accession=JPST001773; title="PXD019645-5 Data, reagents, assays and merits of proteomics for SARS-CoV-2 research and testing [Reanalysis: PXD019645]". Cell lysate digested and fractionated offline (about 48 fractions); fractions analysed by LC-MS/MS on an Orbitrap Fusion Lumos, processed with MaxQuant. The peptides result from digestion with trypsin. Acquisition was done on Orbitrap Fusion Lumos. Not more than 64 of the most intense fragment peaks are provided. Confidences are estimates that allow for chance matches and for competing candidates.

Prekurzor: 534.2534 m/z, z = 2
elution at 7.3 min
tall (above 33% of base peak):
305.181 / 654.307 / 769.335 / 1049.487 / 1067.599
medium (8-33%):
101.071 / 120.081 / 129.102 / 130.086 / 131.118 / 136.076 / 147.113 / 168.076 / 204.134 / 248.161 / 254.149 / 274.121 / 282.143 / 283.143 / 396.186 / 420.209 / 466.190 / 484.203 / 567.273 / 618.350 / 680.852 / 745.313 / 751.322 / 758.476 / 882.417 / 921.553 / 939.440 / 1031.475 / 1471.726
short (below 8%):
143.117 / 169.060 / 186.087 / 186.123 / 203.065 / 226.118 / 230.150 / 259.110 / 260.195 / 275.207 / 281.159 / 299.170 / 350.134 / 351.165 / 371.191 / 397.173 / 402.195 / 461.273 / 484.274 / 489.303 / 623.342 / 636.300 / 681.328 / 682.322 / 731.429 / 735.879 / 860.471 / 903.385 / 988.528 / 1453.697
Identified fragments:
ion	m/z
a1	101.071
Imm-F	120.081
y1-H2O	129.102
y1-NH3	130.086
y1	147.113
b2-H2O	168.076
b2-NH3	169.060
b2	186.087
y2-H2O	186.123
int. DS	203.065
y2	204.134
b3-H2O	281.159
b3-NH3	282.143
b3	299.170
y3	305.181
int. DSF	350.134
b4-H2O	396.186
b4-NH3	397.173
y4-H2O	402.195
y4	420.209
b5-NH3	484.203
y5	567.273
y6-H2O	636.300
y6	654.307
b7-H2O	745.313
y7-H2O	751.322
y7	769.335
y8	882.417
b9-H2O	903.385
y9	939.440
Call: QGLDSFDTGK (secure)
Modified residues: none | Mass error: -0.8 ppm | Backbone bonds with an ion: 9 of 9 | Neutral mass: 1066.492 Da | Residues whose order the peaks leave open: none